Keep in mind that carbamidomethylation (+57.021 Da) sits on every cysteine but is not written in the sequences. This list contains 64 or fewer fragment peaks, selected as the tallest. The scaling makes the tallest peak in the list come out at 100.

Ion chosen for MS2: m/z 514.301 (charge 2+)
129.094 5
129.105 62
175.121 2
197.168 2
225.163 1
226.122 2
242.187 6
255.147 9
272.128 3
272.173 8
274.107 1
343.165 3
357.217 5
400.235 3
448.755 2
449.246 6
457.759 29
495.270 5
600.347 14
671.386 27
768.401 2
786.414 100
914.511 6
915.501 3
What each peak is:
175.12: y(1)
272.17: y(2)
400.24: y(3)
600.35: y(5)
671.39: y(6)
786.41: y(7)
914.51: y(8)
457.76: y(8)^2
242.19: b(2)
357.22: b(3)
255.15: y(2)-NH3
768.40: y(7)-H2O
448.76: y(8)-H2O^2
449.25: y(8)-NH3^2
225.16: b(2)-NH3
226.12: int QP
274.11: int DAS
Peptide: IKDASLQPR (confident, 99%)
Elemental formula: C44H78N14O14
Explained intensity: 73%
Backbone bonds with an ion: 7 of 8
Protein: E3 ubiquitin-protein ligase RNF114 (RNF114, Q9Y508)
Position in protein: 125-133
Species: Homo sapiens
Neutral mass: 1026.587 Da

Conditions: Species: Homo sapiens. Ion dissociation was performed by HCD.